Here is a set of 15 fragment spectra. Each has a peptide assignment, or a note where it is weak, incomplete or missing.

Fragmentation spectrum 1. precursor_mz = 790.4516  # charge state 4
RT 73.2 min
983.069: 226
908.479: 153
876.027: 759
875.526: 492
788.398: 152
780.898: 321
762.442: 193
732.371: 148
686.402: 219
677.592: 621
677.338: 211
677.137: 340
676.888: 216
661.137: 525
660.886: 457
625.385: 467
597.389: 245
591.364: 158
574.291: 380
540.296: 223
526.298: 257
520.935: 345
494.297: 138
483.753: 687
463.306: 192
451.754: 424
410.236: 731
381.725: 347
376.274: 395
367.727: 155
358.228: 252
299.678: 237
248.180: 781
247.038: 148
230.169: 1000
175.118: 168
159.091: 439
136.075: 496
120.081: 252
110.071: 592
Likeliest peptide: (+229.16)-QGPLHGM(+15.99)LINTPYVTK(+229.16)DLLQSK(+229.16) picked at isotope +2 (0.75); or (+229.16)-QGPLHGM(+15.99)LIN(+0.98)TPYVTK(+229.16)DLLQSK(+229.16) picked at isotope +1 (0.20)
Peak identities, assuming the first: imm(H) (110.071) | imm(Y) (136.075) | whole tag (230.169) | b1 (358.228) | y1 (376.274) | b5++ (381.725) | b6++ (410.236) | y2 (463.306) | b7++ (483.753) | b8++ (540.296) | y3 (591.364) | a4 (597.389) | b4 (625.385) | b5 (762.442) | y11++ (875.526) | y11++ isotope (876.027) | y13++ (983.069)

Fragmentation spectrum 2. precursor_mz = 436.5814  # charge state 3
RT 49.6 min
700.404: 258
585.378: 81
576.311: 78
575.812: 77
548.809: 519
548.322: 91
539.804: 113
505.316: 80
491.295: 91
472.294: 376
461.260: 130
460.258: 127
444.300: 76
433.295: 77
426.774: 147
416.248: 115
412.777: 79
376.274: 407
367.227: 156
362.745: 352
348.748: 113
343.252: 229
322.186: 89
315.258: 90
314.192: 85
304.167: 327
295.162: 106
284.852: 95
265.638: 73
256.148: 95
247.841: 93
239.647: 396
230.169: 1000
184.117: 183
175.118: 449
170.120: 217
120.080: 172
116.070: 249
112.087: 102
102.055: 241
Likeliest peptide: (+229.16)-LELDEFRR picked at isotope +1 (0.99)
Peak identities: imm(E) (102.055) | imm(R-NH3) (112.087) | imm(F) (120.080) | y1 (175.118) | whole tag (230.169) | y3++ (239.647) | y4-H2O++ (295.162) | y4++ (304.167) | y2-NH3 (314.192) | a1 (315.258) | b1 (343.252) | a2 (444.300) | y3-NH3 (461.260) | b2 (472.294) | b3 (585.378) | b4 (700.404)

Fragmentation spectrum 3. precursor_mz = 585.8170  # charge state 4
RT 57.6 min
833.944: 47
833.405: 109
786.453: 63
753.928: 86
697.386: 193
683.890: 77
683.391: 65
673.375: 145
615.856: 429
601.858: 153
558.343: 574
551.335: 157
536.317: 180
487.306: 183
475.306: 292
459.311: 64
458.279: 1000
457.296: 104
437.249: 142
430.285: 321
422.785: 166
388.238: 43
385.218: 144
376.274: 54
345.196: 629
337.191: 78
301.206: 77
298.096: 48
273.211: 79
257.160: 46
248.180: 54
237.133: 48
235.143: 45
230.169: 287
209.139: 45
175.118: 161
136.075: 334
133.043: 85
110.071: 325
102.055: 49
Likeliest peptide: (+229.16)-ASVK(+229.16)EQEYLC(+57.02)HVYVR picked at isotope +1 (0.99)
Peak identities: imm(E) (102.055) | imm(H) (110.071) | imm(C(cam)) (133.043) | imm(Y) (136.075) | y1 (175.118) | int. HV-CO (209.139) | whole tag (230.169) | int. HV (237.133) | y2-NH3 (257.160) | a1 (273.211) | int. C(+57.02)H (298.096) | b1 (301.206) | y5++ (337.191) | b2 (388.238) | b4++ (422.785) | y3 (437.249) | a3 (459.311) | b3 (487.306) | y4 (536.317) | b6++ (551.335) | b7++ (615.856) | y5 (673.375) | b8++ (697.386) | b9++ (753.928) | y6 (833.405) | b10++ (833.944)

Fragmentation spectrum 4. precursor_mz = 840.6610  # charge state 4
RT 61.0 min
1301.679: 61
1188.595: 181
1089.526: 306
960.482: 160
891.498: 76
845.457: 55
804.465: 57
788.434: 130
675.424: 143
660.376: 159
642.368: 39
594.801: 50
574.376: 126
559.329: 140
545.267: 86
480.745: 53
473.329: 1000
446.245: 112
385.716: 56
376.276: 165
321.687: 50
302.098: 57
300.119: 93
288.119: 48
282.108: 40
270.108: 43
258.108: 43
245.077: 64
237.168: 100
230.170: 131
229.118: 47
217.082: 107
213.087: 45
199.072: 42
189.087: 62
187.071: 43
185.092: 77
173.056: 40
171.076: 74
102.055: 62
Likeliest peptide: (+229.16)-TDLTQGDEVIDTTSEAGETSSTSETTPK(+229.16) picked at isotope +1 (0.99)
Peak identities: imm(E) (102.055) | int. TS-H2O (171.076) | int. GD (173.056) | int. GE (187.071) | int. TS (189.087) | int. DT-H2O (199.072) | int. DT (217.082) | int. DL (229.118) | whole tag (230.170) | y2++ (237.168) | int. DE (245.077) | int. EAG (258.108) | int. SEA-H2O (270.108) | int. SEA (288.119) | int. GDE (302.098) | y1 (376.276) | b2 (446.245) | y2 (473.329) | b3 (559.329) | y3 (574.376) | b4-H2O (642.368) | b4 (660.376) | y4 (675.424) | b5 (788.434) | y5 (804.465) | b6 (845.457) | y6 (891.498) | b7 (960.482) | b8 (1089.526) | b9 (1188.595) | b10 (1301.679)

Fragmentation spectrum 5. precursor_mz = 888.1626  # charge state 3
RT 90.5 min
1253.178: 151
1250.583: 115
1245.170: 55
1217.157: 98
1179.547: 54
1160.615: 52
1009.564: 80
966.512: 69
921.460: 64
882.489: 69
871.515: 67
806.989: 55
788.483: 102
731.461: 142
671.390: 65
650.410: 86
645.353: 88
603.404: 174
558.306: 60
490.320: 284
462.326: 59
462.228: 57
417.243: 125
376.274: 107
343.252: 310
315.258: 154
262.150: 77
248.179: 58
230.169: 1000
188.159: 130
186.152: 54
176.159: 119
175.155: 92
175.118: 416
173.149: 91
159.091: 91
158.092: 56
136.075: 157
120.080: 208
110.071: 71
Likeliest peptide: unknown

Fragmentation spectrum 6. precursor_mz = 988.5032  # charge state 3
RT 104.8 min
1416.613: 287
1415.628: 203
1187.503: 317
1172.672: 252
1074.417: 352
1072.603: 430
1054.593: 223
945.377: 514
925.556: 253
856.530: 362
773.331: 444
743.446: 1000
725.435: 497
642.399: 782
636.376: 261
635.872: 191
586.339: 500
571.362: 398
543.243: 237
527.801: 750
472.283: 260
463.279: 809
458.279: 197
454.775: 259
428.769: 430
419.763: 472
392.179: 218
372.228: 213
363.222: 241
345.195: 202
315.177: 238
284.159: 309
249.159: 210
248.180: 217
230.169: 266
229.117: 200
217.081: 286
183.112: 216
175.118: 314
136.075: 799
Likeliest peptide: (+229.16)-DILATISEVVYIDLLEGDTEC(+57.02)HAR picked at isotope +2 (0.99)
Peak identities: imm(Y) (136.075) | y1 (175.118) | int. SE (217.081) | int. EV (229.117) | whole tag (230.169) | b1 (345.195) | int. YID (392.179) | b2 (458.279) | y4 (543.243) | b3 (571.362) | b4 (642.399) | b5-H2O (725.435) | b5 (743.446) | y6 (773.331) | b6 (856.530) | b7-H2O (925.556) | y8 (945.377) | b8-H2O (1054.593) | b8 (1072.603) | y9 (1074.417) | y10 (1187.503)

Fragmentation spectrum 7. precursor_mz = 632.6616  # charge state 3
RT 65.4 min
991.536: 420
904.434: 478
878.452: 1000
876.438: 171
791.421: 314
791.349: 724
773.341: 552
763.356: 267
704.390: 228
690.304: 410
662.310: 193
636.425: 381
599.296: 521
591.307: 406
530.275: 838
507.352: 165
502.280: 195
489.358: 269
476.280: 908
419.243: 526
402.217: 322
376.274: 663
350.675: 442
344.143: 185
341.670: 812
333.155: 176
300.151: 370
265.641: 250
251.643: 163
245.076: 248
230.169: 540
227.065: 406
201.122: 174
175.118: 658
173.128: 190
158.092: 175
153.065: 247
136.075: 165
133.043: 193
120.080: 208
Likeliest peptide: (+229.16)-DGQC(+57.02)TLISSLDSTLR picked at isotope +1 (0.99)
Peak identities: imm(C(cam)) (133.043) | y1-NH3 (158.092) | int. IS-CO (173.128) | y1 (175.118) | int. IS (201.122) | whole tag (230.169) | b2 (402.217) | y4 (476.280) | a3 (502.280) | b3 (530.275) | y5 (591.307) | a4 (662.310) | b4 (690.304) | y6 (704.390) | a5 (763.356) | b5-H2O (773.341) | b5 (791.349) | y7 (791.421) | a6 (876.438) | y8 (878.452) | b6 (904.434) | y9 (991.536)

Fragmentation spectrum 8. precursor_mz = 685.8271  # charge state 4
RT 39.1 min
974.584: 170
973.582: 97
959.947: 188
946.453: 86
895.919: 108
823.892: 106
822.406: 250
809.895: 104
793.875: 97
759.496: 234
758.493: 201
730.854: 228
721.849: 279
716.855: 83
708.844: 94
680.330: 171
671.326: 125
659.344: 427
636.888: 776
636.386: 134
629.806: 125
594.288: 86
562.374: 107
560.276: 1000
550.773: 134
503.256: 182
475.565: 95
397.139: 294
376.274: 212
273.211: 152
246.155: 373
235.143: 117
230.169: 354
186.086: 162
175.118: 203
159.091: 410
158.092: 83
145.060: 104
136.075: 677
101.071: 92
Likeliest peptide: (+229.16)-N(+0.98)NYRNAHSATTWSGQYVGGAEAR (0.50); or (+229.16)-NNYRN(+0.98)AHSATTWSGQYVGGAEAR (0.30); or (+229.16)-NN(+0.98)YRNAHSATTWSGQYVGGAEAR (0.15)
Peak identities, assuming the first: imm(Q) (101.071) | imm(Y) (136.075) | int. SG (145.060) | y1-NH3 (158.092) | imm(W) (159.091) | y1 (175.118) | int. NA (186.086) | whole tag (230.169) | y2 (246.155) | y5 (503.256) | b7++ (550.773) | y6 (560.276) | b8++ (594.288) | b9++ (629.806) | y7 (659.344) | b10-H2O++ (671.326) | b10++ (680.330) | b11-H2O++ (721.849) | b11++ (730.854) | y8 (822.406) | b12++ (823.892) | b14++ (895.919) | b6-NH3 (946.453) | b15++ (959.947)

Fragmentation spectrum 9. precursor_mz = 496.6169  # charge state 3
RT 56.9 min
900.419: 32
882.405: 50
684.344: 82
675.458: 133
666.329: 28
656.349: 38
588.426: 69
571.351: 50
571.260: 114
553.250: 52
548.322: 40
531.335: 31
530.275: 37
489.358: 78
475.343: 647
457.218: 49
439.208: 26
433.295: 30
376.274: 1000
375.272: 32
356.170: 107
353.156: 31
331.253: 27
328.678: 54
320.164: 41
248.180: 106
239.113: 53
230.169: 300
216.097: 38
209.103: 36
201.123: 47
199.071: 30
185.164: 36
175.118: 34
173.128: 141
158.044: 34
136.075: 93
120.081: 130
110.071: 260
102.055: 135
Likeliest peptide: FAHTNIESLVK(+229.16) (0.99)
Peak identities: imm(E) (102.055) | imm(H) (110.071) | imm(F) (120.081) | int. SL-CO (173.128) | int. SL (201.123) | int. AH (209.103) | int. TN (216.097) | whole tag (230.169) | int. HT (239.113) | int. HTN (353.156) | b3 (356.170) | y1 (376.274) | b4-H2O (439.208) | b4 (457.218) | y2 (475.343) | b5-H2O (553.250) | b5 (571.260) | y3 (588.426) | a6 (656.349) | b6-H2O (666.329) | y4 (675.458) | b6 (684.344) | b8-H2O (882.405) | b8 (900.419)

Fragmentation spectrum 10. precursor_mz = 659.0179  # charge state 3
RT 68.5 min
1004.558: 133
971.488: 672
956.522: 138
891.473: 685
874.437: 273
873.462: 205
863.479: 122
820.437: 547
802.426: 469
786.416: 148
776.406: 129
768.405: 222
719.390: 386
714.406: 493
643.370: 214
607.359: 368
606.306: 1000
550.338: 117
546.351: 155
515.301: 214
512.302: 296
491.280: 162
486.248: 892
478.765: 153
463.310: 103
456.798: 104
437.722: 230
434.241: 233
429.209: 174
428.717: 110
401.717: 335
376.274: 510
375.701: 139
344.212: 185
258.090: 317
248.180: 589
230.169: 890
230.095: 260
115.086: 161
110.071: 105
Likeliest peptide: (+229.16)-NFDLTAIPC(+57.02)ANH(+15.99)K(+229.16) (0.75)
Peak identities: imm(H) (110.071) | int. PC(+57.02)-CO (230.095) | whole tag (230.169) | int. PC(+57.02) (258.090) | b1 (344.212) | y1 (376.274) | y5-NH3++ (429.209) | y5++ (437.722) | y6++ (486.248) | b2 (491.280) | y2-NH3 (512.302) | b3 (606.306) | y3 (643.370) | y4 (714.406) | b4 (719.390) | b5-H2O (802.426) | b5 (820.437) | a6 (863.479) | b6-H2O (873.462) | y5 (874.437) | b6 (891.473) | y6 (971.488) | b7 (1004.558)

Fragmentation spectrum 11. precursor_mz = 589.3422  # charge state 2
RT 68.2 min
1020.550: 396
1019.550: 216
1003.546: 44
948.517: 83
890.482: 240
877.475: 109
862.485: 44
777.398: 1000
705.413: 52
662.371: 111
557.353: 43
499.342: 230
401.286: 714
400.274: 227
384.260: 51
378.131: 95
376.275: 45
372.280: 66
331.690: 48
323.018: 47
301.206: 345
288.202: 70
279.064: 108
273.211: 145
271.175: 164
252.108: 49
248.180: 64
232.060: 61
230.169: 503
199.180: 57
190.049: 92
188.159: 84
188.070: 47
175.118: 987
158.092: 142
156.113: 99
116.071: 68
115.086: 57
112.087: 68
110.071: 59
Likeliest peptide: (+229.16)-AVVM(+31.99)DLLR (0.90)
Peak identities: imm(R-NH3) (112.087) | y1-NH3 (158.092) | y1 (175.118) | whole tag (230.169) | y2-NH3 (271.175) | a1 (273.211) | int. M(+31.99)D (279.064) | y2 (288.202) | b1 (301.206) | a2 (372.280) | int. VM(+31.99)D (378.131) | y3-NH3 (384.260) | b2 (400.274) | y3 (401.286) | b3 (499.342) | b4 (662.371) | b5 (777.398) | a6 (862.485) | y7 (877.475) | b6 (890.482)

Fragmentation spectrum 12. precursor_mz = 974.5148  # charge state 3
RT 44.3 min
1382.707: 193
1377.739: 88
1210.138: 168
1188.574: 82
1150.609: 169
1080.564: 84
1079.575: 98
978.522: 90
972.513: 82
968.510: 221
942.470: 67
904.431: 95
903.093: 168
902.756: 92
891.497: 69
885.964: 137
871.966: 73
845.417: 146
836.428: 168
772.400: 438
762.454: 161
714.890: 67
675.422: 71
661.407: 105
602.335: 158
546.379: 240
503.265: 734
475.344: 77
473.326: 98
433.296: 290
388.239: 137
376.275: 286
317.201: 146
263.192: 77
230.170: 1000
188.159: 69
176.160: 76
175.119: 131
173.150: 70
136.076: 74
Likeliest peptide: (+229.16)-SADVGGEEPK(+229.16)DQVATSESELGK(+229.16) picked at isotope +1 (0.99)
Peak identities: whole tag (230.170) | b1 (317.201) | y1 (376.275) | b2 (388.239) | y2 (433.296) | b3 (503.265) | y3 (546.379) | b4 (602.335) | y4 (675.422) | b10++ (714.890) | y5 (762.454) | b11++ (772.400) | b12++ (836.428) | b7 (845.417) | b13++ (885.964) | y6 (891.497) | precursor-NH3+++ (968.510) | y7 (978.522) | y8 (1079.575) | y9 (1150.609) | y11 (1377.739)

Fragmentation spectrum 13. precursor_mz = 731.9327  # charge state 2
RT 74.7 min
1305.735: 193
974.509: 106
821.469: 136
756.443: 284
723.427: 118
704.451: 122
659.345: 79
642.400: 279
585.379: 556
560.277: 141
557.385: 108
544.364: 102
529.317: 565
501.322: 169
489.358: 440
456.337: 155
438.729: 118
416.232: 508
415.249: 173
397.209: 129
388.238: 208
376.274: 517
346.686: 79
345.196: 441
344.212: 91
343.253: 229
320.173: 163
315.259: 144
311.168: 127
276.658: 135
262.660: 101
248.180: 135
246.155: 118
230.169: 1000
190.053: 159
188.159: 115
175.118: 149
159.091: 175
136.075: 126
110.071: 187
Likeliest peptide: (+229.16)-DALLNW(+31.99)LK(+229.16) (0.90)
Peak identities: imm(W) (159.091) | whole tag (230.169) | b1 (345.196) | y1 (376.274) | a2 (388.238) | b2 (416.232) | y2 (489.358) | a3 (501.322) | b3 (529.317) | b4 (642.400) | precursor-NH3++ (723.427) | b5 (756.443) | y4 (821.469) | b6 (974.509)

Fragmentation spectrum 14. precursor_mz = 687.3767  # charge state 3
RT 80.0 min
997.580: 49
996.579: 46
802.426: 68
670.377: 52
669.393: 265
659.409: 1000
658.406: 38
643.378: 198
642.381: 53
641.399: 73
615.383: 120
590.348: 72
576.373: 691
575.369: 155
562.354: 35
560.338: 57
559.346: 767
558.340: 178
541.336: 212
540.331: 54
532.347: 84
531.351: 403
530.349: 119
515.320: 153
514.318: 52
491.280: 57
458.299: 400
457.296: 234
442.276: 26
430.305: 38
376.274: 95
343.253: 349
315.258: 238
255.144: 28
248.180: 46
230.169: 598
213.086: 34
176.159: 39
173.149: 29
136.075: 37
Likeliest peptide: (+229.16)-FNVPDPYPGSTLVGLPR picked at isotope +2 (0.80)
Peak identities: imm(Y) (136.075) | whole tag (230.169) | y2-NH3 (255.144) | y4 (442.276) | b2 (491.280) | a3 (562.354) | b3 (590.348) | b4-H2O (669.393) | b4-NH3 (670.377) | b5 (802.426) | y10 (996.579) | y10 isotope (997.580)

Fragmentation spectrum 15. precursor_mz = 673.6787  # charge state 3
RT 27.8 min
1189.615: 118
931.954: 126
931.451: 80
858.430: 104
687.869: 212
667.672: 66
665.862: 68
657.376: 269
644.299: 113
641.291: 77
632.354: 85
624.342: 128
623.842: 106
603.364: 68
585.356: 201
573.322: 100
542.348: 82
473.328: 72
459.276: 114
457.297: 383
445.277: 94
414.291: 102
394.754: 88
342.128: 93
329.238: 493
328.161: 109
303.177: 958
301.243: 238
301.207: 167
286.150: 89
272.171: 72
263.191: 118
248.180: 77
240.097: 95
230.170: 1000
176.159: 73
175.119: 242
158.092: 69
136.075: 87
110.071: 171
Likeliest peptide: (+229.16)-K(+229.16)SNEGGNTQPEDQR picked at isotope +1 (0.99)
Peak identities: y1-NH3 (158.092) | y1 (175.119) | whole tag (230.170) | y2-NH3 (286.150) | y2 (303.177) | int. PED (342.128) | b3++ (394.754) | b4++ (459.276) | b7++ (573.322) | b8++ (623.842) | b8++ isotope (624.342) | y5 (644.299) | precursor-NH3+++ (667.672) | b9++ (687.869) | b12++ (858.430)

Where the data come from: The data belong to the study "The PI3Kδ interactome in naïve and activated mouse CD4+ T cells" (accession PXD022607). The sample was prepared from Mus musculus. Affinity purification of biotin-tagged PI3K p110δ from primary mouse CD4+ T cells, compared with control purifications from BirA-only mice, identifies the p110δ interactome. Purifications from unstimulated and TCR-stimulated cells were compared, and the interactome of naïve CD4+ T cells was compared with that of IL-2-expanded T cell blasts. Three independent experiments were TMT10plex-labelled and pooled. The sample: material: CD4+ T cell blasts; extract: streptavidin affinity purification; mixed: p110δ-AviTag vs control pull-down, unstimulated vs TCR-stimulated. The proteins underwent trypsin digestion. The spectra come from Q Exactive Plus, and fragmentation was by HCD.